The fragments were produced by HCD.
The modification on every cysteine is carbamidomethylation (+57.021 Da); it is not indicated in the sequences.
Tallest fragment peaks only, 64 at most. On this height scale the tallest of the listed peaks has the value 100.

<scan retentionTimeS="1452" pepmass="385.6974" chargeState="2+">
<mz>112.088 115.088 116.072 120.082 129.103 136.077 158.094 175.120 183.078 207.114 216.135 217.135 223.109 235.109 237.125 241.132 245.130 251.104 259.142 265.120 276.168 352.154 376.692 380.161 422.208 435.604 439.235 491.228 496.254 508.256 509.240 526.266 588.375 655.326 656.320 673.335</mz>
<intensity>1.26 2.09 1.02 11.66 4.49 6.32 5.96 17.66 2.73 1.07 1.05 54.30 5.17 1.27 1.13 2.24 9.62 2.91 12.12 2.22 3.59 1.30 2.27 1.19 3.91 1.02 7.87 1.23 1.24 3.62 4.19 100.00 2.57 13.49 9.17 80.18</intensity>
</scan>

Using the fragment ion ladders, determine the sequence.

A neutral mass of 769.380 Da follows from the precursor at m/z 385.6974 with charge 2+.

y-ion series, C-terminus onward, starting at 19.018 (water plus a proton):
y1 175.120: +156.102 = R
y2 276.168: +101.048 = T
y3 439.235: +163.067 = Y
y4 526.266: +87.031 = S
y5 673.335: +147.069 = F
Delta (MH+ - last y): 97.05 = P

Answer: the peptide is PFSYTR, with calculated mass 769.376 Da.

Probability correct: 0.99
Peaks accounted for: y4+ (526.266), y5+ (673.335), a2+ (217.135), y1+ (175.120), y5-H2O+ (655.326), y2-NH3+ (259.142), immonium F (120.082), b2+ (245.130), y3+ (439.235), immonium Y (136.077), y1-NH3+ (158.094), internal-SY-CO (223.109), y4-NH3+ (509.240), y3-NH3+ (422.208), y4-H2O+ (508.256), y2+ (276.168), internal-SY (251.104), precursor-H2O++ (376.692), internal-YT (265.120), internal-SYT (352.154), internal-FS (235.109), immonium R-NH3 (112.088), internal-YT-CO (237.125), internal-FS-CO (207.114)